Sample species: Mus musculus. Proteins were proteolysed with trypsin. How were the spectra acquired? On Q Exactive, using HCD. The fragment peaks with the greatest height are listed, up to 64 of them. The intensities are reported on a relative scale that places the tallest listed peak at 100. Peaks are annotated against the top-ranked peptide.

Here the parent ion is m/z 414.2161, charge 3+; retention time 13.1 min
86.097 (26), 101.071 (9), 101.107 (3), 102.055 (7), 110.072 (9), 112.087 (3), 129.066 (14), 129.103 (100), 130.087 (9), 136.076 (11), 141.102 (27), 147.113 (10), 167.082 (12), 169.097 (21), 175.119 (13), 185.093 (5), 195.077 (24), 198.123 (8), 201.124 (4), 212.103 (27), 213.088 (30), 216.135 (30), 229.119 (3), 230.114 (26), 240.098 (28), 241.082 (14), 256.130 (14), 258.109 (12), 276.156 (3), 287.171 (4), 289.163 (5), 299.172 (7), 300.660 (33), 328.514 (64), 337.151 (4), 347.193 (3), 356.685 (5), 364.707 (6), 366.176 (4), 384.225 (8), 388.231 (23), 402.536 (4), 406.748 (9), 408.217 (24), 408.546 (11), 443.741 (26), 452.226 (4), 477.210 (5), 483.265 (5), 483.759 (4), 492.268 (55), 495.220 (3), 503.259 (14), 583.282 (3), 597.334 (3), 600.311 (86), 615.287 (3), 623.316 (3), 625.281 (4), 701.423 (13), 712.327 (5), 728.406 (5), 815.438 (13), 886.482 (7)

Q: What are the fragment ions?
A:
- a1, 101.071
- Imm-K, 101.107
- Imm-E, 102.055
- Imm-R-NH3, 112.087
- PA-CO internal, 141.102
- PA internal, 169.097
- y1, 175.119
- PD-CO internal, 185.093
- SK-H2O internal, 198.123
- PD internal, 213.088
- SK internal, 216.135
- a2, 230.114
- b2-H2O, 240.098
- b2-NH3, 241.082
- PAS internal, 256.130
- b2, 258.109
- ASK internal, 287.171
- y2, 289.163
- y5^2, 300.660
- y9^3, 328.514
- b3-H2O, 337.151
- y6^2, 364.707
- PASK internal, 384.225
- y3, 388.231
- y8^2, 443.741
- y9-H2O^2, 483.265
- y9-NH3^2, 483.759
- y9^2, 492.268
- b5-H2O, 495.220
- y4, 503.259
- y5-NH3, 583.282
- y5, 600.311
- b6-H2O, 623.316
- y6, 728.406
- y7, 815.438
- y8, 886.482

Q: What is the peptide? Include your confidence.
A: QEPASKPDVNR - confident